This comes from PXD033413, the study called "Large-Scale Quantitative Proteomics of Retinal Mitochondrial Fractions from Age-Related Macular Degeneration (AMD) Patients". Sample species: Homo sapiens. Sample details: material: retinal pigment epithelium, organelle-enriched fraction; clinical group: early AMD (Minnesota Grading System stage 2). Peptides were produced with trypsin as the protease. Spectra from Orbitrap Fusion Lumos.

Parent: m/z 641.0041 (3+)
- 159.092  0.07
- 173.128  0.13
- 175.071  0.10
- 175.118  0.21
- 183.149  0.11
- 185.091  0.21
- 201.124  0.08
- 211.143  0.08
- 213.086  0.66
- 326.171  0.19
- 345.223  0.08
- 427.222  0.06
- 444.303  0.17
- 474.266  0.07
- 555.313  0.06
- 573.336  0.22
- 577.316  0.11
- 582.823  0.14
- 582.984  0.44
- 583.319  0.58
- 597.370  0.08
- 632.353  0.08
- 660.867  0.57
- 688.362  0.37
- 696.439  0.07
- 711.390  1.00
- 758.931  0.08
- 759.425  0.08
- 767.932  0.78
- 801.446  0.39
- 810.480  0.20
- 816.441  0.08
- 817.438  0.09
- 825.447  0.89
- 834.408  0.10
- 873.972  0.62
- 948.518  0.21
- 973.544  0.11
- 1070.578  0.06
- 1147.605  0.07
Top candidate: SSPDLTGVVTIYEDLRR (0.99)
PTMs: none; Calculated mass: 1919.9953 Da; Matched intensity: 75%; Cleavages seen: 10 of 16; Organism: Homo sapiens; Precursor neutral mass: 1919.990 Da; Residues the ladder does not order: V9-I11, Y12-D14, L15-R16
What each peak is: 175.118 y1 | 444.303 y3 | 582.823 y9 2+ | 632.353 y10 2+ | 660.867 y11 2+ | 711.390 y12 2+ | 767.932 y13 2+ | 825.447 y14 2+ | 873.972 y15 2+ | 582.984 y15 3+ | 175.071 b2 | 1070.578 b11 | 834.408 y6-NH3 | 1147.605 y9-NH3 | 758.931 y13-H2O 2+ | 759.425 y13-NH3 2+ | 816.441 y14-H2O 2+ | 173.128 int. VT-CO | 185.091 int. SP | 201.124 int. VT | 213.086 int. PD | 326.171 int. PDL | 583.319 y15 3+ isotope